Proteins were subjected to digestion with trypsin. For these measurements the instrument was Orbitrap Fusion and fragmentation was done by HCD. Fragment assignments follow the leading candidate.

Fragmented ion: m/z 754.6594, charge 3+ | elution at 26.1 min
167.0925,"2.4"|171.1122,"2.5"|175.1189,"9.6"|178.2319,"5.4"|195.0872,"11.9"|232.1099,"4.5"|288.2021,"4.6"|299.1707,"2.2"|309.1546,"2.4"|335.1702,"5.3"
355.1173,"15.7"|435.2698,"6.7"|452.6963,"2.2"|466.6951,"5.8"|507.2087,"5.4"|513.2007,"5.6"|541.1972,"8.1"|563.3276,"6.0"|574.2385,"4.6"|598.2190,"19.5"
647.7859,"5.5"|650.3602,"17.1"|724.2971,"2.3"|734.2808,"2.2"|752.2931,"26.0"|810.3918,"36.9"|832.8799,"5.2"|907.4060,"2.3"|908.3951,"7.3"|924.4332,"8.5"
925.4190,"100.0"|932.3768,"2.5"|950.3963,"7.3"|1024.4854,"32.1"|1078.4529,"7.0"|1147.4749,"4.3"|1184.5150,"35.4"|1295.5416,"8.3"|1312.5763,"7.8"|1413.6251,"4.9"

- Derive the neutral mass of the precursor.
  Evaluating 3 × (m/z − 1.00728) gives 2260.956 Da.

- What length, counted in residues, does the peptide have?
  19 residues.

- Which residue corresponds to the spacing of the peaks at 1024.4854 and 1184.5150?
  gap=160.0296; residue=cysteine (C) with carbamidomethylation; residue mass=160.0306

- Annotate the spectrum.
  175.12 [y1]; 288.20 [y2]; 435.27 [y3]; 563.33 [y4]; 650.36 [y5]; 810.39 [y6]; 925.42 [y7]; 1024.49 [y8]; 1184.52 [y9]; 1312.58 [y10]; 1413.63 [y11]; 832.88 [y14++]; 195.09 [b2]; 355.12 [b3]; 541.20 [b4]; 598.22 [b5]; 752.29 [b7]; 950.40 [b9]; 1078.45 [b10]; 907.41 [y7-H2O]; 908.40 [y7-NH3]; 1295.54 [y10-NH3]; 647.79 [y10-H2O++]; 734.28 [b7-H2O]; 932.38 [b9-H2O]; 466.70 [b9-H2O++]; 167.09 [a2]; 513.20 [a4]; 724.30 [a7]; 309.15 [GPGP internal]

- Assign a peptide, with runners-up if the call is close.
  GHC[Carbamidomethyl]WGPGPTQC[Carbamidomethyl]VN[Deamidated]C[Carbamidomethyl]SQFLR (99%)

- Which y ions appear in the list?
  y1, y2, y3, y4, y5, y6, y7, y8, y9, y10, y11 and y14.